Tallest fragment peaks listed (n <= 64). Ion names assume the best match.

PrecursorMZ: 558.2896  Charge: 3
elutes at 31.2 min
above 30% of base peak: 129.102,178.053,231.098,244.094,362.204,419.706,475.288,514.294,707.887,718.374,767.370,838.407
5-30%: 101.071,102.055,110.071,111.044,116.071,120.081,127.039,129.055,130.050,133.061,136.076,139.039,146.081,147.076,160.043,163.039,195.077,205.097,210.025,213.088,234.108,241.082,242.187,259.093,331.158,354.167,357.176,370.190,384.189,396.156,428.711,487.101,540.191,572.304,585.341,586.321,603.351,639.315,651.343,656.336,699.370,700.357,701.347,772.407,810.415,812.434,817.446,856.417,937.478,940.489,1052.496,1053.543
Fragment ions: {"y1 +Q": 147.076, "y2 +S": 234.108, "y3 +K": 362.204, "y4 +I": 475.288, "y5 +Q": 603.351, "y6 +D": 718.374, "y7 +V": 817.446, "y11(2+)": 651.343, "y12(2+) +L": 707.887, "y13(2+) +E": 772.407, "b2 +EE": 259.093, "b7": 856.417, "b7(2+)": 428.711, "b11(2+)": 656.336, "y1-NH3": 130.050, "y5-H2O": 585.341, "y5-NH3": 586.321, "y6-H2O": 700.357, "y6-NH3": 701.347, "y12-NH3(2+)": 699.370, "b2-H2O": 241.082, "b3-H2O": 354.167, "b5-H2O": 639.315, "b6-H2O": 767.370, "b6-H2O(2+)": 384.189, "b7-H2O": 838.407, "b7-H2O(2+)": 419.706, "b8-H2O": 937.478, "b9-H2O": 1052.496, "a1": 102.055, "a2": 231.098, "int(IK)": 242.187, "int(DQ)": 244.094, "int(DQI)": 357.176, "immonium Q": 101.071}
Top hit: EELERQAVDQIKSQ
Estimated probability: 99%
Modifications: none | Elemental formula: C69H117N21O27 | Calculated monoisotopic mass: 1671.8428 Da | Precursor error: +2.5 ppm | Share of listed intensity explained: 66% | Bond coverage: 10 of 13 | Source protein: Ezrin (EZR, P15311) | Position in protein: 401-414 | Observed mass: 1671.847 Da | Order not fixed by the main ion series: E4-A7

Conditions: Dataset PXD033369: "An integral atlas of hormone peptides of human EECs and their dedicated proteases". Taxonomy: Homo sapiens. Sample details: genotype: CPE knockout. The analysis was done without digesting the sample with a protease. What were the spectra measured on? Orbitrap Exploris 480.